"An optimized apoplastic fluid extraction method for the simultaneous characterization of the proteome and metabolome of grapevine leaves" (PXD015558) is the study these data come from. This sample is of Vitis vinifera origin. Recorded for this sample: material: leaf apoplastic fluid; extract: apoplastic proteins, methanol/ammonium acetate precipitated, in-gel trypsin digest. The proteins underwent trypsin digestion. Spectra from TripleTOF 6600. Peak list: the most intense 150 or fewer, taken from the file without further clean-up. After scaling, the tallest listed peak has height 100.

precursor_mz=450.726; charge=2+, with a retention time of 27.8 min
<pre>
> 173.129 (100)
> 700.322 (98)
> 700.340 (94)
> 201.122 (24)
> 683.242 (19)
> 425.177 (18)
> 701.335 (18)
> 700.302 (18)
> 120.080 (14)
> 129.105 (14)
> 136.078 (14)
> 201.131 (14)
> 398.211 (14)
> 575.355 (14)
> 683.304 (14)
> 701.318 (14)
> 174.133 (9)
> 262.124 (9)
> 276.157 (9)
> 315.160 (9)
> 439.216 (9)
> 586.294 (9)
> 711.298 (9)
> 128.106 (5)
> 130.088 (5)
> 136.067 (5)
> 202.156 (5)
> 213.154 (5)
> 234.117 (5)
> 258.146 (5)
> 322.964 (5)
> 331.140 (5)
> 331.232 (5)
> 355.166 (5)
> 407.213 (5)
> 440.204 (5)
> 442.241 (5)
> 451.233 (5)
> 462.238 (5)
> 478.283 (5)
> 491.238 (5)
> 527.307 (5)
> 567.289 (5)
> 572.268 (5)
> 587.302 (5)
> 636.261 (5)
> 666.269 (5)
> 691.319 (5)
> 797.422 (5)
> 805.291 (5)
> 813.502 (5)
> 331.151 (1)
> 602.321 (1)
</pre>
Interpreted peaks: 276.157 y2, 439.216 y3, 586.294 y4, 700.322 y5, 407.213 y6++, 201.122 b2, 315.160 b3, 462.238 b4, 129.105 y1-H2O, 130.088 y1-NH3, 258.146 y2-H2O, 683.304 y5-NH3, 398.211 y6-H2O++, 173.129 a2, 262.124 internal NF, 425.177 internal NFY, 120.080 imm. F, 136.078 imm. Y, 174.133 a2 isotope, 587.302 y4 isotope, 701.318 y5 isotope, 701.335 y5 isotope
Candidate: SINFYEK
Posterior probability: 0.99
Mods: none
Monoisotopic mass: 899.4389 Da
Matched intensity: 60%
Bond coverage: 5 of 6
Observed mass: 899.437 Da